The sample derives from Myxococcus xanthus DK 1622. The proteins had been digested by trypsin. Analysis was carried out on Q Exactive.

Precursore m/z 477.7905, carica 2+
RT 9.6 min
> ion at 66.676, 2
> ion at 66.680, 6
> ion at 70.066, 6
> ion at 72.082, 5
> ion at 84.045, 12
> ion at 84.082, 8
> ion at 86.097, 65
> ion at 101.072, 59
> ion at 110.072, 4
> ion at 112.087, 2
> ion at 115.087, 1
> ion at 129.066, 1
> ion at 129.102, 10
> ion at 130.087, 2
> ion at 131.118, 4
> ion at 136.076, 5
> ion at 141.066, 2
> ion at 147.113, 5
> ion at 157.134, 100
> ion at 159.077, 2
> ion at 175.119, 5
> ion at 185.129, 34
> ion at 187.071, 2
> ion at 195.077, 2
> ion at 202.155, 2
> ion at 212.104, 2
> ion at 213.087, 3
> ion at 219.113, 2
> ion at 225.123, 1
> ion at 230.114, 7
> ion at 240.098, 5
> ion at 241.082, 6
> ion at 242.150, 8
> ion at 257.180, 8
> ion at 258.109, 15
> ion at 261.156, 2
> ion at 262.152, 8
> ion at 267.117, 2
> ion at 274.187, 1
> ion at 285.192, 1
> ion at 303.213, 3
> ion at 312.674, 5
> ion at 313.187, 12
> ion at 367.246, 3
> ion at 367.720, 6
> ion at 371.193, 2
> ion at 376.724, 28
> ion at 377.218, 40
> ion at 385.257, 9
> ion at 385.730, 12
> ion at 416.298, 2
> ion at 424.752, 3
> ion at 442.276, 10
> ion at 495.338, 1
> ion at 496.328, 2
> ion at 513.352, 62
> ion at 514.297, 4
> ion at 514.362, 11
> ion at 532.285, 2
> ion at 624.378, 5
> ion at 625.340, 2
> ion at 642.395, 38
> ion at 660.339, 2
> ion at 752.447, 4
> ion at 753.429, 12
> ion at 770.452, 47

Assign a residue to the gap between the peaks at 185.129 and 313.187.
Observed 128.058, residue mass 128.059, matched to glutamine (Q).

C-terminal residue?
That is lysine (K).

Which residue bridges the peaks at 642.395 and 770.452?
Spacing 128.057 -> glutamine (Q), residue mass 128.059.

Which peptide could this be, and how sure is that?
1) ALQEPLRK (99%)

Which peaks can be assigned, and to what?
a2 157.134, L/I immonium 86.097, y4 513.352, Q immonium 101.072, y6 770.452, y6-NH3++ 377.218, y5 642.395, b2 185.129, y6-H2O++ 376.724, int. QE 258.109, b3 313.187, E-H2O immonium 84.045, y6++ 385.730, y6-NH3 753.429, y1-H2O 129.102, y7++ 442.276, int. LQ 242.150, K-NH3 immonium 84.082, y4++ 257.180, int. QE-CO 230.114, P immonium 70.066, int. QE-H2O 240.098, y5-H2O 624.378, y1 147.113, y6-H2O 752.447, y2 303.213, int. PLR 367.246, y4-NH3 496.328, y1-NH3 130.087, y3 416.298, int. LQE 371.193, R-NH3 immonium 112.087, y4-H2O 495.338, a3 285.192

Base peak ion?
mz=157.134; ion=a2; description=the first 2 residues (AL), charge 1+, minus CO

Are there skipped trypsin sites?
The number of missed sites is 1: after R7.